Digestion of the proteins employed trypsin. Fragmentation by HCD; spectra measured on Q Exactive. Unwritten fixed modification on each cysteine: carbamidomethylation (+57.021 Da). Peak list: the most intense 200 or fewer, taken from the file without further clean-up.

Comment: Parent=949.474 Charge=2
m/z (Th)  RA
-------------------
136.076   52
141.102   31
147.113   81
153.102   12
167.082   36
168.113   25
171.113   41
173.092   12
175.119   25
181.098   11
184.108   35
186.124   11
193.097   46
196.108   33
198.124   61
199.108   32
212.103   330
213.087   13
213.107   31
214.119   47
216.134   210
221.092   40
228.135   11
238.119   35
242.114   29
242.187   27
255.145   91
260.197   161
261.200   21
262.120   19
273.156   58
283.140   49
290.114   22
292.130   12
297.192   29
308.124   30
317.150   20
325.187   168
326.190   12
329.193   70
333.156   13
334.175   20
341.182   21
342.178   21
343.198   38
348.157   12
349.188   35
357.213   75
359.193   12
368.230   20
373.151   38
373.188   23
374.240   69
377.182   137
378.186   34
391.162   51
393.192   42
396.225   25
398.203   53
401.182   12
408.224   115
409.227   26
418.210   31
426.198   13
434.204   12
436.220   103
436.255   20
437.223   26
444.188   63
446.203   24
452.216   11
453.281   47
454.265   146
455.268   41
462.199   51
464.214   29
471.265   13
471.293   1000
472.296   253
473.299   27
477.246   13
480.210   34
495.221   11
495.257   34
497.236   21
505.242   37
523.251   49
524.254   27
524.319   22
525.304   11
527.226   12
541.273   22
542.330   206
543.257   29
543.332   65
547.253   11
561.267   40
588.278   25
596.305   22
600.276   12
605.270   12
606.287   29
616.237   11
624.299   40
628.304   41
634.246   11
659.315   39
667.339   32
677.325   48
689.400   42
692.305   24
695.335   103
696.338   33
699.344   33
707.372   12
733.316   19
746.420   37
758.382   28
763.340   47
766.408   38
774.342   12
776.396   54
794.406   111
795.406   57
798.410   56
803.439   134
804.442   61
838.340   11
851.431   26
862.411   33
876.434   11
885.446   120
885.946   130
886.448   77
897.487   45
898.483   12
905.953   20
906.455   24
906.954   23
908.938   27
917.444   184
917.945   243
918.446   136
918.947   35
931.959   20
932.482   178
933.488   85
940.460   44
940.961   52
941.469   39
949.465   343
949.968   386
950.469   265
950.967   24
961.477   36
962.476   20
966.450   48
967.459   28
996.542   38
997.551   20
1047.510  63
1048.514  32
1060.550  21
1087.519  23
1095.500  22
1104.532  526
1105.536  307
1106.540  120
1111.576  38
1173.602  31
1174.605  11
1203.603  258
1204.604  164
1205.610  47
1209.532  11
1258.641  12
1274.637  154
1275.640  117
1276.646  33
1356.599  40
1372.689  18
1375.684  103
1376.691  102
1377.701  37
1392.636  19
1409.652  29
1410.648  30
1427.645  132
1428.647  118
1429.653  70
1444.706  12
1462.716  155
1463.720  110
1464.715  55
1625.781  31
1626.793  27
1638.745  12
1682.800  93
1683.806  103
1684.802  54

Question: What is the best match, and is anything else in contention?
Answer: SKGYSTAVGDEGGFAPNLK (high, 99%)

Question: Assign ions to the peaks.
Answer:
ion	m/z
y4	471.293
y11	1104.532
precursor++ isotope	949.968
precursor++	949.465
internal-PN	212.103
y11 isotope	1105.536
precursor++ 2nd isotope	950.469
y12	1203.603
y4 isotope	472.296
b2	216.134
y5	542.330
y9	932.482
internal-PNL	325.187
y12 isotope	1204.604
y2	260.197
y15	1462.716
y13	1274.637
y4-NH3	454.265
y8	803.439
b15	1427.645
y11 2nd isotope	1106.540
b15 isotope	1428.647
y13 isotope	1275.640
a4	408.224
b8	794.406
y15 isotope	1463.720
b4	436.220
y17 isotope	1683.806
b7	695.335
y14	1375.684
y14 isotope	1376.691
y17	1682.800
b3-H2O	255.145
y9 isotope	933.488
y1	147.113
y3-NH3	357.213
b15 2nd isotope	1429.653
y3	374.240
y5 isotope	543.332
y10	1047.510
b2-H2O	198.124
y8 isotope	804.442
b3	273.156
b8 isotope	795.406
y15 2nd isotope	1464.715
b8-H2O	776.396
y17 2nd isotope	1684.802
precursor-H2O++ isotope	940.961
immonium Y	136.076
internal-EGGF	391.162
internal-APN	283.140
b5	523.251
b7-H2O	677.325
b10	966.450
y4-H2O	453.281
y12 2nd isotope	1205.610
internal-GY-CO	193.097
precursor-H2O++	940.460
y6	689.400
internal-AV	171.113
y4-NH3 isotope	455.268
b6	624.299
internal-GY	221.092
b14	1356.599
precursor-H2O++ 2nd isotope	941.469
a8	766.408
y14 2nd isotope	1377.701
y7	746.420
b5-H2O	505.242
internal-KGY	349.188
internal-PN-CO	184.108
a5	495.257
b7 isotope	696.338
y13 2nd isotope	1276.646
a7	667.339
y10 isotope	1048.514
b2-NH3	199.108
y16	1625.781
internal-PN isotope	213.107
b4-H2O	418.210
internal-GYS	308.124
b6-H2O	606.287
b10 isotope	967.459
y16 isotope	1626.793
y2-H2O	242.187
b5 isotope	524.254
y4 2nd isotope	473.299
b9	851.431
b4 isotope	437.223
a4 isotope	409.227
internal-APNL	396.225
y18++ isotope	906.455
precursor++ 3rd isotope	950.967
internal-GFAP	373.188
y18++ 2nd isotope	906.954
a6	596.305
internal-GYS-H2O	290.114
b11	1095.500
y2 isotope	261.200
y18++	905.953
internal-GGF	262.120
internal-GGFA	333.156
internal-STAV	359.193
y15-H2O	1444.706
b17	1638.745
internal-TA	173.092
internal-PNL isotope	326.190
b13++	605.270
y5-NH3	525.304
b13	1209.532
internal-KG	186.124
internal-NL	228.135

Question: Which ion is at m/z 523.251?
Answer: m/z 523.251 is identified as b5, representing the first 5 residues (SKGYS), charge 1+.

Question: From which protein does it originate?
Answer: Enolase (eno, B6EKL8), residues 199 to 217.

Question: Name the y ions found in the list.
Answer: y1, y2, y3, y4, y5, y6, y7, y8, y9, y10, y11, y12, y13, y14, y15, y16, y17 and y18.

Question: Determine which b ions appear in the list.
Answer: b2, b3, b4, b5, b6, b7, b8, b9, b10, b11, b13, b14, b15 and b17.